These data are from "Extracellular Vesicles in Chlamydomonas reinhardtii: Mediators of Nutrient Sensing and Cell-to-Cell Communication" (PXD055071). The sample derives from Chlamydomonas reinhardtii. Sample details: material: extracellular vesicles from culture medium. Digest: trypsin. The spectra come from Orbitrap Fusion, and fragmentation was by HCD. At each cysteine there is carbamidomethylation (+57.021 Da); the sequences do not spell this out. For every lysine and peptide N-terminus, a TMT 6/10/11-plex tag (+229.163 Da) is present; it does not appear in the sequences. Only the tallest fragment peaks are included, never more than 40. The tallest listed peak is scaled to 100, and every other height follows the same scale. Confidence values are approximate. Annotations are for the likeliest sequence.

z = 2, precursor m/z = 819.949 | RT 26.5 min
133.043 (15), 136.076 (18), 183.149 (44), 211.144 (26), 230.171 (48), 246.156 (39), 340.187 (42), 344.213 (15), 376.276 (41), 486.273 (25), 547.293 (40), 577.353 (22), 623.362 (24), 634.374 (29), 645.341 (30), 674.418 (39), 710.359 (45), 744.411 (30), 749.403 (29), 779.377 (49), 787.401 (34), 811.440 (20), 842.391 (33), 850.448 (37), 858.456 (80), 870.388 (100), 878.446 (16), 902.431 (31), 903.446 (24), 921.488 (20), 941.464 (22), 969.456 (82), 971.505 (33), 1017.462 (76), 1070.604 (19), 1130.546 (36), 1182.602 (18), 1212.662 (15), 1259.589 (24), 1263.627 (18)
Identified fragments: [(376.276, "y1"), (1182.602, "y7"), (344.213, "b1"), (1263.627, "b8"), (811.440, "prec-NH3++"), (230.171, "intact tag")]
Best candidate: NITFQEWDK
Est. probability: 90%
Close rivals: n/a
Molecular formula: C70[13C]8H117N15[15N]2O21; Theoretical neutral mass: 1637.8819 Da; Intensity explained: 12%; Bond coverage: 3 of 8; Source protein: glutamate--tRNA ligase (CHLRE_11g467547v5, A8JF35); Residues: 525-533; Species: Chlamydomonas reinhardtii; Neutral mass: 1637.883 Da; Stretches of unproven order: T3-D8